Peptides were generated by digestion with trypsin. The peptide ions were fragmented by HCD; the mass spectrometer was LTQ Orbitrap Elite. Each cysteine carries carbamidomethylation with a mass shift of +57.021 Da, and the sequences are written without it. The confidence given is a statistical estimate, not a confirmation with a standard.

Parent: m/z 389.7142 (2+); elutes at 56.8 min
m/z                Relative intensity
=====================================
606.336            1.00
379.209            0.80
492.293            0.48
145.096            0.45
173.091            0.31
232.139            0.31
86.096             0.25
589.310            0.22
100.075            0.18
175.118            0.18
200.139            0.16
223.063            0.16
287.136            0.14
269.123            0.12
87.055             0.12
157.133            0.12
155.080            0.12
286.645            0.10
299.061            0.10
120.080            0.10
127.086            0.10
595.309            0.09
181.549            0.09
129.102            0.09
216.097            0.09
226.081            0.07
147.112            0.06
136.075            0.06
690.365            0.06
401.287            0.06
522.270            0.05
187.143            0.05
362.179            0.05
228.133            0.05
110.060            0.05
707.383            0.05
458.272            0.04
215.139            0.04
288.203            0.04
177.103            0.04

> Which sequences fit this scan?
ATNLFGR - 0.99

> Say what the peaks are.
| m/z | ion |
|---|---|
| 86.096 | imm L/I |
| 87.055 | imm N |
| 120.080 | imm F |
| 145.096 | a2 |
| 155.080 | b2-H2O |
| 173.091 | b2 |
| 175.118 | y1 |
| 200.139 | int. NL-CO |
| 216.097 | int. TN |
| 228.133 | int. NL |
| 232.139 | y2 |
| 269.123 | b3-H2O |
| 287.136 | b3 |
| 362.179 | y3-NH3 |
| 379.209 | y3 |
| 492.293 | y4 |
| 589.310 | y5-NH3 |
| 606.336 | y5 |
| 690.365 | y6-NH3 |
| 707.383 | y6 |

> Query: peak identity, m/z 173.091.
That peak, m/z 173.091, is b2: the first 2 residues (AT), charge 1+.

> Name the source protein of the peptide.
ATP-dependent RNA helicase DDX39A (Ddx39a, Q8VDW0), residues 342 to 348 (not unique: other genes encoding it, 1).

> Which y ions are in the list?
y1, y2, y3, y4, y5 and y6.